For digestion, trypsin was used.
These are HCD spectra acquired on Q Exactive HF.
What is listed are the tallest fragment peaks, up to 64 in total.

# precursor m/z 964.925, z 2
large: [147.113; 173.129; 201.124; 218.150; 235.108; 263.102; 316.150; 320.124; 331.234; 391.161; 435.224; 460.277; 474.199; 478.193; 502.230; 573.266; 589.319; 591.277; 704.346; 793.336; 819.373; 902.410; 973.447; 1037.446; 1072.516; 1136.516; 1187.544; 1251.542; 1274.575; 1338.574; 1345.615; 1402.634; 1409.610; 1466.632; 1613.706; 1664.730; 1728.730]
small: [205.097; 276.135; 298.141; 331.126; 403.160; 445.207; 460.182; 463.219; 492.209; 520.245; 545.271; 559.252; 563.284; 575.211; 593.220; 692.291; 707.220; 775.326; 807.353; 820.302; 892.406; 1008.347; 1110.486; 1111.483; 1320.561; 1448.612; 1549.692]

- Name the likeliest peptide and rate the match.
  TVDFGASDVAM[+15.9949]DDEEIAK
How sure: 0.99

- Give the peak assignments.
  147.113 y1, 173.129 a2, 201.124 b2, 205.097 int FG, 218.150 y2, 235.108 int DF-CO, 263.102 int DF, 276.135 int FGA, 298.141 b3-H2O, 316.150 b3, 320.124 int DFG, 331.126 int GASD, 331.234 y3, 391.161 int DFGA, 435.224 a4, 445.207 b4-H2O, 460.277 y4, 463.219 b4, 502.230 b5-H2O, 520.245 b5, 563.284 a6, 573.266 b6-H2O, 589.319 y5, 591.277 b6, 704.346 y6, 775.326 b8-H2O, 793.336 b8, 807.353 y15++, 819.373 y7, 892.406 b9, 902.410 y8-CH4SO, 973.447 y9-CH4SO, 1037.446 y9, 1072.516 y10-CH4SO, 1110.486 b11, 1136.516 y10, 1187.544 y11-CH4SO, 1251.542 y11, 1274.575 y12-CH4SO, 1320.561 y12-H2O, 1338.574 y12, 1345.615 y13-CH4SO, 1402.634 y14-CH4SO, 1409.610 y13, 1448.612 y14-H2O, 1466.632 y14, 1613.706 y15, 1664.730 y16-CH4SO, 1728.730 y16